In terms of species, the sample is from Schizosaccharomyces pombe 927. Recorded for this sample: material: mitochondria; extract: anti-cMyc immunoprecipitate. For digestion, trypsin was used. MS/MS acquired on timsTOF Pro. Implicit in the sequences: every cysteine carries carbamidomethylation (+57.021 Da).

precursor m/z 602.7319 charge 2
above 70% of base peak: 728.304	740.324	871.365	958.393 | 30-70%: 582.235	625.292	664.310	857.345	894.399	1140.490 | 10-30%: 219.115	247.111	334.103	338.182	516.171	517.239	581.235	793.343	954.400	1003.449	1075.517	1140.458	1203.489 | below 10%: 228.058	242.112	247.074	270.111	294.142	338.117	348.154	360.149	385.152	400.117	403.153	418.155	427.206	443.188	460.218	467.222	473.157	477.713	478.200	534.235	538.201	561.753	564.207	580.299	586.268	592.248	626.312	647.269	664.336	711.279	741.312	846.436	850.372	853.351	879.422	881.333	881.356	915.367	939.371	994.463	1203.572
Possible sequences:
1. DAM(ox)MDSAEYR: 99%
Mods: oxidation on M3
Elemental formula: C47H73N13O20S2
Monoisotopic mass: 1203.4536 Da
Precursor error: -3.6 ppm
Matched intensity: 28%
Bonds covered: 5 of 9
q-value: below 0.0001
Protein match: ATP synthase subunit J, mitochondrial (atp18, O13931)
Residues: 36-45
Species: Schizosaccharomyces pombe
Measured neutral mass: 1203.449 Da
Residues the ladder does not order: D1-M3, S6-A7, Y9-R10
Peak annotations: 334.103 = b3, 338.182 = y2, 467.222 = y3, 625.292 = y5, 740.324 = y6, 853.351 = y7-H2O, 871.365 = y7, 954.400 = y8-CH4SO
Likely also present: M(ox)VTEFGM(ox)SDR (2+), giving 247.111 = b2, 581.235 = y5, 728.304 = y6, 857.345 = y7, 958.393 = y8